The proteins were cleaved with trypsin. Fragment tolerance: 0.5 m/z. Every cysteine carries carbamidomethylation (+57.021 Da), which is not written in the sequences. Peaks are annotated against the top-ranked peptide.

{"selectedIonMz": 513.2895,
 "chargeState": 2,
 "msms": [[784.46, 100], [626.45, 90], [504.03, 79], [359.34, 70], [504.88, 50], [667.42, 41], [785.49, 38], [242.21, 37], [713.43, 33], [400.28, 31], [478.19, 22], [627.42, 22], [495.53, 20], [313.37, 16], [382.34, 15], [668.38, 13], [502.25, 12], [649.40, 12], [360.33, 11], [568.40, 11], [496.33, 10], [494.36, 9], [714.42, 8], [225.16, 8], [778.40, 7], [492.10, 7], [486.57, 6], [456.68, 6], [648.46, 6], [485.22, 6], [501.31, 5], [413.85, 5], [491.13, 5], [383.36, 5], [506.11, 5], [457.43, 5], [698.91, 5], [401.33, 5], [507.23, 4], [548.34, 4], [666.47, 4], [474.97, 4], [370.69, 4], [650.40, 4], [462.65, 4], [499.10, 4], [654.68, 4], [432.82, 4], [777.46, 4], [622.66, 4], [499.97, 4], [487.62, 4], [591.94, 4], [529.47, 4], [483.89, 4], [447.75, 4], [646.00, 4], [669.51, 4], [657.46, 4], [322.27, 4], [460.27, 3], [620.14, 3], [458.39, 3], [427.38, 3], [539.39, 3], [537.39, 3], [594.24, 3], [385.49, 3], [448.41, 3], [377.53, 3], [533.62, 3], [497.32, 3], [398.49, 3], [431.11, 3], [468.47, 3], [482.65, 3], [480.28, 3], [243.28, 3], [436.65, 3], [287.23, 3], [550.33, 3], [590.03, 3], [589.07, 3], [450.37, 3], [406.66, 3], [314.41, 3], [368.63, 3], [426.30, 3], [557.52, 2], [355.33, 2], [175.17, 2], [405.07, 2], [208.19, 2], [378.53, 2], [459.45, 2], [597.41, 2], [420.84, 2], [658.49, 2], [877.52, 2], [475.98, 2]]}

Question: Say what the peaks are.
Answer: {"175.17": "y1", "225.16": "b2-NH3", "242.21": "b2", "313.37": "b3", "359.34": "y3", "360.33": "y3 iso1", "382.34": "b4-H2O", "400.28": "b4", "401.33": "b4 iso1", "480.28": "b5-NH3", "504.03": "precursor-H2O++", "550.33": "b6-H2O", "568.40": "b6", "626.45": "y6", "627.42": "y6 iso1", "649.40": "b7-H2O", "667.42": "b7", "668.38": "b7 iso1", "713.43": "y7", "714.42": "y7 iso1", "784.46": "y8", "785.49": "y8 iso1"}

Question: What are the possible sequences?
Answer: LQASPAVPSR (confidence 99%)

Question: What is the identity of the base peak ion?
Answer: The peak at m/z 784.46 comes from y8, that is, the last 8 residues (ASPAVPSR), charge 1+.

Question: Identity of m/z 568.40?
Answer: The ion observed at m/z 568.40 is b6. It represents the first 6 residues (LQASPA), charge 1+.

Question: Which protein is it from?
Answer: Uncharacterized protein (CGI_10004799, K1PQA1), residues 150 to 159.